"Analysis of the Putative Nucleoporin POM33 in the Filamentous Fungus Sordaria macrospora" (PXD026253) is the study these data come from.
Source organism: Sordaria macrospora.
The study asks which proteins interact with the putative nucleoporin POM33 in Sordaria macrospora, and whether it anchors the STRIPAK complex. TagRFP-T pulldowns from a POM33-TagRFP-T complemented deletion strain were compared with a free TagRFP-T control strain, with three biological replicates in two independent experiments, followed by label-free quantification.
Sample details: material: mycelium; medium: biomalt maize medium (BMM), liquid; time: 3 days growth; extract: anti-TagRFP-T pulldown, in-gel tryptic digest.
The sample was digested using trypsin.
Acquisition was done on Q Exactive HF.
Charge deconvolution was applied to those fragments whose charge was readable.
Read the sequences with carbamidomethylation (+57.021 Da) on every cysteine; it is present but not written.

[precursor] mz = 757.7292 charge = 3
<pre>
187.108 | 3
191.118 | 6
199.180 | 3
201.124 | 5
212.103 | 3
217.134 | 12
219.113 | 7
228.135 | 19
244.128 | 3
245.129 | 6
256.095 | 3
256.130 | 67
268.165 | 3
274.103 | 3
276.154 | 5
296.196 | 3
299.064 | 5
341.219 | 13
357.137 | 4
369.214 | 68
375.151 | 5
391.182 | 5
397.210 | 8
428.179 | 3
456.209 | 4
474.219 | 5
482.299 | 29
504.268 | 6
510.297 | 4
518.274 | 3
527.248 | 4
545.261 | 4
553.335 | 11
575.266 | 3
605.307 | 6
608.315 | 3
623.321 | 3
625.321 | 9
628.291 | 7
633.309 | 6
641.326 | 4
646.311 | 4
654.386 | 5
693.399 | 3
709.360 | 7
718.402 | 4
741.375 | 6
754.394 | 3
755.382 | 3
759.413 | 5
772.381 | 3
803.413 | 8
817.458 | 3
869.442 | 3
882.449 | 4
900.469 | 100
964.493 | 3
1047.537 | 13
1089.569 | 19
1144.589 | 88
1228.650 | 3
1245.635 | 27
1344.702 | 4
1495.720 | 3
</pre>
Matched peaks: 201.124 int. VT | 217.134 int. PF-CO | 228.135 a2 | 245.129 int. PF | 256.095 int. GSE-H2O | 256.130 b2 | 268.165 int. PGL | 274.103 int. GSE | 276.154 y2 | 341.219 a3 | 369.214 b3 | 375.151 int. TGSE | 391.182 y3 | 397.210 int. PGLE | 482.299 b4 | 504.268 y4 | 510.297 int. PGLEI | 553.335 b5 | 623.321 y11++ | 625.321 int. PGLEID | 633.309 y5 | 641.326 int. PFPGLE | 654.386 b6 | 693.399 b7-H2O | 772.381 y14-NH3++ | 803.413 y7 | 882.449 y8-H2O | 900.469 y8 | 1047.537 y9 | 1144.589 y10 | 1245.635 y11 | 1344.702 y12
Best hit: [Formyl]-NILIATGSEVTPFPGLEIDEK
Estimated confidence: fairly confident
Modified residues: formylation on the N-terminus
Calculated mass: 2270.1682 Da
Precursor mass error: -1.1 ppm
Intensity explained: 79%
Bonds covered: 15 of 20
Measured neutral mass: 2270.166 Da